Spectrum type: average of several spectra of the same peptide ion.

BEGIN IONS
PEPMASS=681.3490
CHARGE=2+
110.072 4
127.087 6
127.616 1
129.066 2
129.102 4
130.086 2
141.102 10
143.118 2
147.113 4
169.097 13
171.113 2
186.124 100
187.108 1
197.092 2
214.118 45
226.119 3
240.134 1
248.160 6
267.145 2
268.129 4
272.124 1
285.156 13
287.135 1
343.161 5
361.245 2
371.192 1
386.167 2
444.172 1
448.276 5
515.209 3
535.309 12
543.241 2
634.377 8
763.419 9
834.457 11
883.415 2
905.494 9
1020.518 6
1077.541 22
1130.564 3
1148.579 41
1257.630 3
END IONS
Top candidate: NVAGDAAEVSSITK
Estimated confidence: 0.99
Mods: none
Calculated mass: 1360.6834 Da
Bond coverage: 12 of 13
Marked peaks: [(186.124, "a2"), (214.118, "b2"), (1148.579, "y12"), (1077.541, "y11"), (169.097, "int VS-H2O"), (285.156, "b3"), (535.309, "y5"), (834.457, "y8"), (905.494, "y9"), (763.419, "y7"), (634.377, "y6"), (1020.518, "y10"), (248.160, "y2"), (448.276, "y4"), (343.161, "int VAGD"), (129.102, "y1-H2O"), (147.113, "y1"), (268.129, "b3-NH3"), (1130.564, "y12-H2O"), (197.092, "b2-NH3"), (130.086, "y1-NH3"), (129.066, "int AG"), (267.145, "b3-H2O"), (171.113, "int VA"), (361.245, "y3"), (143.118, "int VA-CO"), (187.108, "int VS"), (371.192, "int AAEV"), (272.124, "int AAE")]

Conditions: Source organism: Escherichia coli. Fragmentation mode: HCD.